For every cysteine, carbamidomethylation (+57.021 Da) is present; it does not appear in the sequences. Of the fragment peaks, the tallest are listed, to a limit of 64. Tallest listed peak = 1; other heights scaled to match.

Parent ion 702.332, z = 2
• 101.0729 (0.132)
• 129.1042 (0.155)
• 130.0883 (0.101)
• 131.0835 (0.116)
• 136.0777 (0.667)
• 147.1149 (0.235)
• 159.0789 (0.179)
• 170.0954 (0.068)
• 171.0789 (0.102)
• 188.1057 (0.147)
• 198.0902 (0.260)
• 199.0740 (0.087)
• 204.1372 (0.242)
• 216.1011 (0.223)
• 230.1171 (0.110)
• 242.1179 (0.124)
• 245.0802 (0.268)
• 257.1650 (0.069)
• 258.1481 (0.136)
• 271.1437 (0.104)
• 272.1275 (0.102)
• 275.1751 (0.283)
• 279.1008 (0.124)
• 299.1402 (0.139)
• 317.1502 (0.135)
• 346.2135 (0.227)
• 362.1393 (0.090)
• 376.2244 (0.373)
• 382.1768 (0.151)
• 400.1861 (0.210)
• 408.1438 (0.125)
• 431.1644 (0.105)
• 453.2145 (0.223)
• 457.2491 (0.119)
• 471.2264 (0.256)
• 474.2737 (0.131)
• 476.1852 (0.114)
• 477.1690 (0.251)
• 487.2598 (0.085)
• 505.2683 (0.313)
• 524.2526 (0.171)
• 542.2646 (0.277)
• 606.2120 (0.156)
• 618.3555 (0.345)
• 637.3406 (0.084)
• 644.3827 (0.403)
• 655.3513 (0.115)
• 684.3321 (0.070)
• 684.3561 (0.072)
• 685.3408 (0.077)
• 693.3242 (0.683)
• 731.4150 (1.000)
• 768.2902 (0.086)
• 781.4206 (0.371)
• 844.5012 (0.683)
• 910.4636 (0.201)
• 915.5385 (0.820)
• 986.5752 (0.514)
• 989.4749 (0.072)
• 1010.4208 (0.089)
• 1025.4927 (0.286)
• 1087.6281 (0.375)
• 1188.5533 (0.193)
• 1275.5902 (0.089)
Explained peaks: 101.0729 = a1, 129.1042 = y1-18, 130.0883 = y1-17, 136.0777 = imm. Y, 147.1149 = y1, 188.1057 = a2, 198.0902 = b2-18, 199.0740 = b2-17, 216.1011 = b2, 230.1171 = internal TQ, 245.0802 = internal DE, 257.1650 = y2-18, 258.1481 = y2-17, 275.1751 = y2, 279.1008 = internal YD, 362.1393 = b3-17, 376.2244 = y3, 408.1438 = internal YDE, 476.1852 = b4-18, 477.1690 = b4-17, 487.2598 = y4-18, 505.2683 = y4, 606.2120 = b5-17, 618.3555 = y5, 693.3242 = parent-18^2, 768.2902 = b6-18, 781.4206 = y6, 910.4636 = y7, 1010.4208 = b8-18, 1025.4927 = y8, 1188.5533 = y9, 1275.5902 = y10
Proposed sequence: QSYDEYLETQK - very strong
Calculated mass: 1402.6252 Da | Share of listed intensity explained: 48% | Bonds covered: 10 of 10 | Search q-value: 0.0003 | Protein match: ABC transporter ATP-binding protein (ykpA, A0A1D2KY73) | Position in protein: 519-529 | Precursor neutral mass: 1402.649 Da | Order taken from the database: none
Apparently also in the isolation window: GTGTTAAISGLQAAGK [z=2] - 159.0789 = b2, 204.1372 = y2, 317.1502 = b4, 346.2135 = y4, 474.2737 = y5, 644.3827 = y7, 731.4150 = y8, 844.5012 = y9, 915.5385 = y10, 986.5752 = y11, 1087.6281 = y12

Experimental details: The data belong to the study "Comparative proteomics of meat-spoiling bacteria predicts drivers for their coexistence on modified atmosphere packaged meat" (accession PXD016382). Experimental condition: material: bacterial cells; medium: meat simulation medium; time: exponential growth phase. The enzyme used for digestion was trypsin. Mass spectrometer Q Exactive HF-X, fragmentation HCD.